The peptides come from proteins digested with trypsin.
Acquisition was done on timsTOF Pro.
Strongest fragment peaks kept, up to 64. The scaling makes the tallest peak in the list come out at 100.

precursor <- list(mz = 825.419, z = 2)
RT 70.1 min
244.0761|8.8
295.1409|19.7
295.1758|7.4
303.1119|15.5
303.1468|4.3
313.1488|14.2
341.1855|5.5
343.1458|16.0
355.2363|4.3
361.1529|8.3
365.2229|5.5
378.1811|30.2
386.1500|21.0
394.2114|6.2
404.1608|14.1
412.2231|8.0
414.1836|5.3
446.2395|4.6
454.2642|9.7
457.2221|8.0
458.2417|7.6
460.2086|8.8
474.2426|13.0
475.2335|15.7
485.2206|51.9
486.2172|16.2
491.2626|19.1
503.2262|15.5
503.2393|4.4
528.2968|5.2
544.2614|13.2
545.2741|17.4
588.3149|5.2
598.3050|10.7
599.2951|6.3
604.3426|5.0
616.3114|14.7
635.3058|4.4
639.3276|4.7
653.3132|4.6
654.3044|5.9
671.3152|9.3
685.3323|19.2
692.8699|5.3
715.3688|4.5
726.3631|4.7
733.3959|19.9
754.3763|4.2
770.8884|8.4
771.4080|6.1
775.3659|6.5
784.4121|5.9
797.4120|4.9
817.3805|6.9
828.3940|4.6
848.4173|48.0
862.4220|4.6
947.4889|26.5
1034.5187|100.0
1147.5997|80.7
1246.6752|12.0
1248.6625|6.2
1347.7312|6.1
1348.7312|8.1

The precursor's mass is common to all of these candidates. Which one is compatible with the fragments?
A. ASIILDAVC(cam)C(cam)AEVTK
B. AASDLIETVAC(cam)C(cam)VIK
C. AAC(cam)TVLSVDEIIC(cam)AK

AAC(cam)TVLSVDEIIC(cam)AK, choice C. b and y ions that find a matching peak: 0 for A, 1 for B and 16 for C.

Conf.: 0.99
Assigned peaks: 378.1811: y3; 491.2626: y4; 604.3426: y5; 733.3959: y6; 848.4173: y7; 947.4889: y8; 474.2426: y8^2+; 1034.5187: y9; 1147.5997: y10; 1246.6752: y11; 1347.7312: y12; 754.3763: y13^2+; 303.1119: b3; 404.1608: b4; 503.2262: b5; 616.3114: b6; 361.1529: y3-NH3; 715.3688: y6-H2O; 386.1500: b4-H2O; 485.2206: b5-H2O; 598.3050: b6-H2O; 685.3323: b7-H2O; 784.4121: b8-H2O; 475.2335: a5; 588.3149: a6; 458.2417: internal IIC(cam)A; 1348.7312: y12 isotope